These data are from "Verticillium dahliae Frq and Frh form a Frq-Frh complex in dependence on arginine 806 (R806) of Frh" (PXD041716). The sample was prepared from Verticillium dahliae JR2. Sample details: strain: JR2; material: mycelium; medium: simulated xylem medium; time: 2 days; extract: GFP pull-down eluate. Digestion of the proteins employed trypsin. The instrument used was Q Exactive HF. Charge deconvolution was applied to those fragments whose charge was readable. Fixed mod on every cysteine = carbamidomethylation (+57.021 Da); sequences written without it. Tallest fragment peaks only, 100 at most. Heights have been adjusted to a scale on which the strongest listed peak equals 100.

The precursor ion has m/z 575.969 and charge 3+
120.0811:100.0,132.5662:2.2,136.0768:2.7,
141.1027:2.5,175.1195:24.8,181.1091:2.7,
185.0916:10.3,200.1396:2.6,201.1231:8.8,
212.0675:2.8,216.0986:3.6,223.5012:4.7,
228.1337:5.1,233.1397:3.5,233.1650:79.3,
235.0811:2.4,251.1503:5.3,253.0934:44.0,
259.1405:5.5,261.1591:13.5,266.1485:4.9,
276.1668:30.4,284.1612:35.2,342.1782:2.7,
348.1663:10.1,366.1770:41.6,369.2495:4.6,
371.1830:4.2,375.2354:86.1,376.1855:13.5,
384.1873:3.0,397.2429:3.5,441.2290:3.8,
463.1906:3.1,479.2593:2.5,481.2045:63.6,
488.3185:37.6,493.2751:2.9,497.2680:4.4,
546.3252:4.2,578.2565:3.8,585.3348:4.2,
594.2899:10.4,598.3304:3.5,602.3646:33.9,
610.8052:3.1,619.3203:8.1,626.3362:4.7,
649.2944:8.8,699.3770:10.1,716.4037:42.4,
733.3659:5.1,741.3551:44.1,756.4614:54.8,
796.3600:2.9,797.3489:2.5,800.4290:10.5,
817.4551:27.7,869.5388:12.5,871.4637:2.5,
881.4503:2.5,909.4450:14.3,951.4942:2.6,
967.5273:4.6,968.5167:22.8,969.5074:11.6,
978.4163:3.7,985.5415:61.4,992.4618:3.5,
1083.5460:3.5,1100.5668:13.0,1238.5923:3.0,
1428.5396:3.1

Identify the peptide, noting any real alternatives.
FIDLHDPATNNLVTR
Reliability: 0.99
Other candidates: none

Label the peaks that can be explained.
175.12 -> y1 | 276.17 -> y2 | 375.24 -> y3 | 488.32 -> y4 | 602.36 -> y5 | 716.40 -> y6 | 817.46 -> y7 | 985.54 -> y9 | 493.28 -> y9^2+ | 1100.57 -> y10 | 619.32 -> y11^2+ | 733.37 -> y13^2+ | 261.16 -> b2 | 376.19 -> b3 | 626.34 -> b5 | 741.36 -> b6 | 371.18 -> b6^2+ | 909.45 -> b8 | 1238.59 -> b11 | 259.14 -> y2-NH3 | 585.33 -> y5-NH3 | 699.38 -> y6-NH3 | 800.43 -> y7-NH3 | 871.46 -> y8-NH3 | 967.53 -> y9-H2O | 968.52 -> y9-NH3 | 1083.55 -> y10-NH3 | 610.81 -> y11-NH3^2+ | 233.17 -> a2 | 598.33 -> a5 | 881.45 -> a8 | 200.14 -> internal NL-CO | 201.12 -> internal VT | 216.10 -> internal TN | 228.13 -> internal NL | 251.15 -> internal LH | 253.09 -> internal HD | 342.18 -> internal NNL | 366.18 -> internal DLH | 384.19 -> internal PATN | 479.26 -> internal IDLH | 481.20 -> internal DLHD | 120.08 -> F immonium